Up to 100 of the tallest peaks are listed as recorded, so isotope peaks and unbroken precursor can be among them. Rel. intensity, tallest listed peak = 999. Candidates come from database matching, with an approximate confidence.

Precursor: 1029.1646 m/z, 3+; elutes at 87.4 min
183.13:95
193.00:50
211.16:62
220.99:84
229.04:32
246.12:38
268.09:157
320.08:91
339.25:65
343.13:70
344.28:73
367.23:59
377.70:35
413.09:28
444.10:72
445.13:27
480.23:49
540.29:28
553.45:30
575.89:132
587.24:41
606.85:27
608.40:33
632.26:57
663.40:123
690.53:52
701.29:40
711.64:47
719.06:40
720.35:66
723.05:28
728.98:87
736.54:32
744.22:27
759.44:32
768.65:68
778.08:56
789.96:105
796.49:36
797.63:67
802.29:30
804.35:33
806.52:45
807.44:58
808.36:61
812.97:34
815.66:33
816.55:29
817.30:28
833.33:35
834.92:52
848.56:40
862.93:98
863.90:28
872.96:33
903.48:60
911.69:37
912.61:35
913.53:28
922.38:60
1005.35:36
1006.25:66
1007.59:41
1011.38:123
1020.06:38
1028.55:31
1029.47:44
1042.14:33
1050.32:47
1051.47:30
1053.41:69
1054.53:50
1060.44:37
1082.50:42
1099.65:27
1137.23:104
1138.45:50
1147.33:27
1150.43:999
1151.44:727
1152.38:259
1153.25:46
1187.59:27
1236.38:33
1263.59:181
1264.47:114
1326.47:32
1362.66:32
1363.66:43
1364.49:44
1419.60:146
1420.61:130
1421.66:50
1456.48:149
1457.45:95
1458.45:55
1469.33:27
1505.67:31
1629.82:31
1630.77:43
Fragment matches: {"1150.43": "y10", "1151.44": "y10 isotope", "1263.59": "y11", "1456.48": "b13", "1419.60": "y13", "575.89": "y10 2+", "663.40": "b12 2+", "1264.47": "y11 isotope", "1457.45": "b13 isotope", "320.08": "b3", "728.98": "b13 2+", "220.99": "b2", "444.10": "y4", "343.13": "y3", "720.35": "y6", "922.38": "y8", "807.44": "y7", "632.26": "y11 2+", "193.00": "a2", "1082.50": "b20 2+", "246.12": "y2", "1362.66": "y12", "229.04": "y2-NH3", "1629.82": "y15", "445.13": "y4 isotope"}
First choice: GYVSSEDNKTEDMPIGVIPMDSIYTPVK
Est. probability: 0.99
Mods: none; Formula: C135H213N31O47S2; Monoisotopic mass: 3084.4672 Da; Explained intensity: 48%; Bonds covered: 14 of 27; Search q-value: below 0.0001; Source protein: DNA-directed RNA polymerase subunit alpha (rpoA, D6GQ45); Protein's organism: Filifactor alocis; Precursor neutral mass: 3084.472 Da; Order taken from the database: G1-Y2, S4-D12, P14-I15, P19-M20, I23-Y24, V27-K28

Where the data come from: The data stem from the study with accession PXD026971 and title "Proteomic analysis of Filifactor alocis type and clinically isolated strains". This sample is of Filifactor alocis origin. Conditions of this sample: material: cells; medium: fastidious anaerobe agar; time: 3 days; extract: tryptic digest (PreOmics iST). The proteins had been digested by trypsin. Fragmentation: HCD; instrument: Orbitrap Fusion. Fragment m/z values are accurate only to about 0.5.